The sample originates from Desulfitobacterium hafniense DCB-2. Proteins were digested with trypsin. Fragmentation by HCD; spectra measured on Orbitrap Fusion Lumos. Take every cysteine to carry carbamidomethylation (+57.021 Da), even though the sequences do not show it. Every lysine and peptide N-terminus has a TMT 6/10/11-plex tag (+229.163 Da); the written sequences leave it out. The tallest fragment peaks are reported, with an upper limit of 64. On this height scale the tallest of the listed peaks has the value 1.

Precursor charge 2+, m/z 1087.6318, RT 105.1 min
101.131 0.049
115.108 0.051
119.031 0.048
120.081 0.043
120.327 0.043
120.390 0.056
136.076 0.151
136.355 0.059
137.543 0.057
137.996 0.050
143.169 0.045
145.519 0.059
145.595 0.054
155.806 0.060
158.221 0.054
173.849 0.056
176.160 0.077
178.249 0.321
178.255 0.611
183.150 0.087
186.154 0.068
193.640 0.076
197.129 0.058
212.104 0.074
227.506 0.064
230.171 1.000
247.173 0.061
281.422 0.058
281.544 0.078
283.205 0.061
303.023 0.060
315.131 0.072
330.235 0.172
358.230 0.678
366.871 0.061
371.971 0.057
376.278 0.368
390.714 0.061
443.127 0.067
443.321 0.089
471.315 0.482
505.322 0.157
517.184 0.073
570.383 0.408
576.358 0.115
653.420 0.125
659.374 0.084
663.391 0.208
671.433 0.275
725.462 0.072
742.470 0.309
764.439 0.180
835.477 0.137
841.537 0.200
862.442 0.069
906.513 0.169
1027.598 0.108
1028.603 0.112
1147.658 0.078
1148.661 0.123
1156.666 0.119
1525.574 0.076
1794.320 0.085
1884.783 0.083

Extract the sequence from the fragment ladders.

The precursor sits at m/z 1087.6318 with charge 2+, so the neutral mass is 2173.249 Da.

The y ladder begins at 19.018 (water plus a proton) and is read from the C-terminus:
y1 376.278: +357.260 = K(+229.16)
y2 505.322: +129.044 = E
y3 576.358: +71.036 = A
y4 663.391: +87.033 = S
y5 764.439: +101.048 = T
y6 835.477: +71.038 = A
y7 906.513: +71.036 = A
y ion 1147.658: +241.145 = a gap, perhaps L/I + Q
The gap from the last y ion to the whole peptide (MH+) is 1026.60, which corresponds to an unassigned stretch

Series: b; read from: N-terminus; start: a proton (1.007):
b1 358.230: +357.223 = Q with the terminal +229.16
b2 471.315: +113.085 = L/I
b3 570.383: +99.068 = V
b4 671.433: +101.050 = T
b5 742.470: +71.037 = A
b6 841.537: +99.067 = V
b ion 1027.598: +186.061 = a gap, perhaps W, or A + D, or E + G

Partial sequence: QLVTAV[gap 186.061][gap 241.145]AATSAEK. Leu and Ile weigh the same, so both are written L.

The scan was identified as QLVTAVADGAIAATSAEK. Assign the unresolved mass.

AD accounts for the 186.061 gap (calc. 186.064).
GAI accounts for the 241.145 gap (calc. 241.143).
The peptide's calculated mass is 2173.236 Da.

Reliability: confident, 99%
Marked peaks: 376.278 -> y1 | 505.322 -> y2 | 576.358 -> y3 | 663.391 -> y4 | 764.439 -> y5 | 835.477 -> y6 | 906.513 -> y7 | 1147.658 -> y10 | 358.230 -> b1 | 471.315 -> b2 | 570.383 -> b3 | 671.433 -> b4 | 742.470 -> b5 | 841.537 -> b6 | 1027.598 -> b8 | 653.420 -> b4-H2O | 330.235 -> a1 | 443.321 -> a2 | 315.131 -> internal-ADGA | 230.171 -> intact tag | 1028.603 -> b8 isotope